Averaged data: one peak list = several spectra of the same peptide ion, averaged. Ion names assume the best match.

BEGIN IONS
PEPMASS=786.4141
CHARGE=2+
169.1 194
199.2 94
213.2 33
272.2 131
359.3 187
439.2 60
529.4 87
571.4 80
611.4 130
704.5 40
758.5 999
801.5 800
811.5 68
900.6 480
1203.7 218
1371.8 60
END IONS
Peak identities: 272.2 = y2 +PR, 359.3 = y3 +S, 529.4 = y5 +VA, 801.5 = y8 +GSQ, 900.6 = y9 +V, 1203.7 = y12 +ATM, 1371.8 = y14 +PA, 811.5 = b9-NH3
Call: ISPAATMVGSQVASPR
Assignment confidence: high, 90%
Mods: none
Matched intensity: 55%
Cleavages seen: 7 of 15

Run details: Source organism: Zea mays. Fragment ions were generated by HCD. Fragment masses are of low resolution, good to about 0.5 m/z.